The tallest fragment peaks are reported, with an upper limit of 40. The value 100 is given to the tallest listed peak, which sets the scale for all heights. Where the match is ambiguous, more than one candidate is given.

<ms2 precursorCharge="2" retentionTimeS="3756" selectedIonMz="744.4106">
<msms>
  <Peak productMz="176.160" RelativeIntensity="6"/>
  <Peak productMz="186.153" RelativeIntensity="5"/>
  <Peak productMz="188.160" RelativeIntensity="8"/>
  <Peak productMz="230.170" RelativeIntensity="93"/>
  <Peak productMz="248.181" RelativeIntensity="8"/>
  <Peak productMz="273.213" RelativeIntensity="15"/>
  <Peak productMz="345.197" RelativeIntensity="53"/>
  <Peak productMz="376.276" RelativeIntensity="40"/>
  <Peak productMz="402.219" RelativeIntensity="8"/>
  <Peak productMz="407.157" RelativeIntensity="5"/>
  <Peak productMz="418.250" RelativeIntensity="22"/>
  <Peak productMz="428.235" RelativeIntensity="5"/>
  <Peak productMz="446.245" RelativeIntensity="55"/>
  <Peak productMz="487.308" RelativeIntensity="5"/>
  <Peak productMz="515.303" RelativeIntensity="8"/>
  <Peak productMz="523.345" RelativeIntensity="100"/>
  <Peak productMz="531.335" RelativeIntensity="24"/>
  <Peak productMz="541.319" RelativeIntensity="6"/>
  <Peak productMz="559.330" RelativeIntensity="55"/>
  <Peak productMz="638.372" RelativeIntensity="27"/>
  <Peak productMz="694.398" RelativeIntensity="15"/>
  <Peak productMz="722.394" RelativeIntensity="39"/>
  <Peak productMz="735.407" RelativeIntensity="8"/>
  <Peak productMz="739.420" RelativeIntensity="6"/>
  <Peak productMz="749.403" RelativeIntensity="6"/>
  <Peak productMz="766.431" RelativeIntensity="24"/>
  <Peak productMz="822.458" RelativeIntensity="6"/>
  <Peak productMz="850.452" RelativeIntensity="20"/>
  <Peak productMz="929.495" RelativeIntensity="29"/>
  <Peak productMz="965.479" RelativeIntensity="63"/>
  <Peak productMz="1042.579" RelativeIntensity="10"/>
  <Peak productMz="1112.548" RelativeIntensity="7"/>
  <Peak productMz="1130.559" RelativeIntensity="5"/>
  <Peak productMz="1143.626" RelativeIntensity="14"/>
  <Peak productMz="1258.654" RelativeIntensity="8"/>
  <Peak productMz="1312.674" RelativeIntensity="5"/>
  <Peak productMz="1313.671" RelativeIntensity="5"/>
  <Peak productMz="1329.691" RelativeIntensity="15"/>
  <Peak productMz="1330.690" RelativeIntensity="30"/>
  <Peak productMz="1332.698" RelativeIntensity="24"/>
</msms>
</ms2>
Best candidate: [TMT6plex]-DTLYQDFK[TMT6plex]
Assignment confidence: 99%
Mods: a TMT 6/10/11-plex tag on the N-terminus and a TMT 6/10/11-plex tag on K8
Chemical formula: C63[13C]8H108N12[15N]2O20
Calculated mass: 1486.8073 Da
Error: -0.5 ppm
Intensity explained: 82%
Organism: Drosophila melanogaster
Precursor neutral mass: 1486.807 Da
Annotated peaks: 523.345: y2 | 230.170: whole tag | 965.479: b6 | 559.330: b3 | 446.245: b2 | 345.197: b1 | 376.276: y1 | 722.394: b4 | 929.495: y5 | 638.372: y3 | 766.431: y4 | 531.335: a3 | 418.250: a2 | 850.452: b5 | 694.398: a4 | 1143.626: y7 | 1042.579: y6 | 735.407: p-H2O++ | 1112.548: b7 | 749.403: y4-NH3 | 822.458: a5 | 541.319: b3-H2O | 428.235: b2-H2O | 407.157: int(YQD)

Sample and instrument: organism=Drosophila melanogaster. Digestion of the proteins employed trypsin. Instrument: Orbitrap Fusion, HCD.